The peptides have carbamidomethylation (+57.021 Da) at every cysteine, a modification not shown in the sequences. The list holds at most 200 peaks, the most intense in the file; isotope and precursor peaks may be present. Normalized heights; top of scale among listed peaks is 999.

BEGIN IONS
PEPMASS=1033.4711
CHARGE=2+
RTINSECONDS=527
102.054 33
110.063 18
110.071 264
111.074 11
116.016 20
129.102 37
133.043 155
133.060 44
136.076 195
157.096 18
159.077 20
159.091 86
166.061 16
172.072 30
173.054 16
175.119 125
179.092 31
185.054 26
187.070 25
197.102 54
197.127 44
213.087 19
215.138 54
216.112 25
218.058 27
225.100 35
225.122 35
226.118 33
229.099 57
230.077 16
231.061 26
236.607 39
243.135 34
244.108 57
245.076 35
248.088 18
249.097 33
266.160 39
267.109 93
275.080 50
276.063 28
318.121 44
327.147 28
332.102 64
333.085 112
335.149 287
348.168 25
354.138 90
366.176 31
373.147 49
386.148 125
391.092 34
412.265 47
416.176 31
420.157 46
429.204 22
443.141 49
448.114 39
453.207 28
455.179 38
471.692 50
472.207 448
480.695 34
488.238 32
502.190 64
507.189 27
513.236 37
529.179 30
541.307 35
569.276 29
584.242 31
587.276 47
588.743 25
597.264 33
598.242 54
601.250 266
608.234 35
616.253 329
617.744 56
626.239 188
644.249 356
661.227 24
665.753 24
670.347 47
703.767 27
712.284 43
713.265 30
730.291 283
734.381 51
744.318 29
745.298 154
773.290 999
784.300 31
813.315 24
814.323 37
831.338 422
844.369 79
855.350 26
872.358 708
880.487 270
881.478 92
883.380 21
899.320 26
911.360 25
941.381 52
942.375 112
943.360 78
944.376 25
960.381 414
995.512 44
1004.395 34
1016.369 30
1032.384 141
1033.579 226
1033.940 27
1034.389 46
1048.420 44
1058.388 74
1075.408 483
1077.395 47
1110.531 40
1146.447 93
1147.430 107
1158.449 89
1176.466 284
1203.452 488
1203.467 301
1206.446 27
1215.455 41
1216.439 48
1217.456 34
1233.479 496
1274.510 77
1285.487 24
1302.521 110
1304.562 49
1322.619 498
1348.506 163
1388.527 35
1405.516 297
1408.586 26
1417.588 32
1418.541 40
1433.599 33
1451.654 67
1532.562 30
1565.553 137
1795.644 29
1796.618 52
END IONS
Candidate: ELEGWEPDDDPIEEHKK (prob. 90%)
Molecular formula: C90H132N22O34
Matched intensity: 11%
Neutral mass: 2064.928 Da
Residues the ladder does not order: E1-L2, E3-W5, P7-D8, P11-I12, H15-K17
Annotated peaks: 102.054 -> a1; 110.071 -> imm H; 111.074 -> imm H+i; 129.102 -> y1-H2O; 159.091 -> imm W; 215.138 -> a2; 225.122 -> b2-H2O; 243.135 -> b2; 412.265 -> y3; 541.307 -> y4; 597.264 -> b5-H2O; 670.347 -> y5; 744.318 -> b6; 880.487 -> y7; 995.512 -> y8; 1110.531 -> y9; 1322.619 -> y11; 1451.654 -> y12

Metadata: The digestion used trypsin. The peptides were measured on Orbitrap Fusion Lumos.